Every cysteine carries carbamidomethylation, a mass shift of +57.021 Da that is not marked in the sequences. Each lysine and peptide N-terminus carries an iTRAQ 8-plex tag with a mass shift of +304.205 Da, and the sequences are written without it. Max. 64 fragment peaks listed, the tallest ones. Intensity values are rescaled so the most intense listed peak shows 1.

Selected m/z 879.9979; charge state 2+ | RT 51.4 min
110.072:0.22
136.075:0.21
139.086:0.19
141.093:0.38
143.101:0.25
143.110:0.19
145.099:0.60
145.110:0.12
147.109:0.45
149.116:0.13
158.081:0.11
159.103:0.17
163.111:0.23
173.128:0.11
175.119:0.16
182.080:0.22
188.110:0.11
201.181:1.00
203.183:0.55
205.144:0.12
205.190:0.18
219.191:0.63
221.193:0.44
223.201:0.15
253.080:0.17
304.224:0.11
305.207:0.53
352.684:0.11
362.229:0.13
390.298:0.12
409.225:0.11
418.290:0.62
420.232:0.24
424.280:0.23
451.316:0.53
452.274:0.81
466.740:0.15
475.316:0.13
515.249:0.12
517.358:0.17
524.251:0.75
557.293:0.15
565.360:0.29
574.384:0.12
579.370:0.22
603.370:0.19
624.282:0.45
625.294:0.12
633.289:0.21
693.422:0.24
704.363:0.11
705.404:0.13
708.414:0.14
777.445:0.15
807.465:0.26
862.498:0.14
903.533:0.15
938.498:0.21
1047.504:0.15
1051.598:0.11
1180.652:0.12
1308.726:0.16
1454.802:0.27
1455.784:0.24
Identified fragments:
451.316  y1 +K
579.370  y2 +Q
708.414  y3 +E
452.274  b1 +F
565.360  b2 +L
693.422  b3 +Q
807.465  b4 +N
938.498  b5 +M
1051.598  b6 +L
1180.652  b7 +E
424.280  a1
Possible identities:
- FLQNMLEQK	very high
Mods: only the fixed ones
Calculated mass: 1757.9960 Da
Error: -8.4 ppm
Intensity explained: 19%
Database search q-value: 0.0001
Measured neutral mass: 1757.981 Da
Order not fixed by the main ion series: none

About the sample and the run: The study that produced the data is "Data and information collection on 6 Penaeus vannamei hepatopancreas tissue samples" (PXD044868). Sample species: Penaeus vannamei. Digest: trypsin. The spectra were recorded on Q Exactive HF.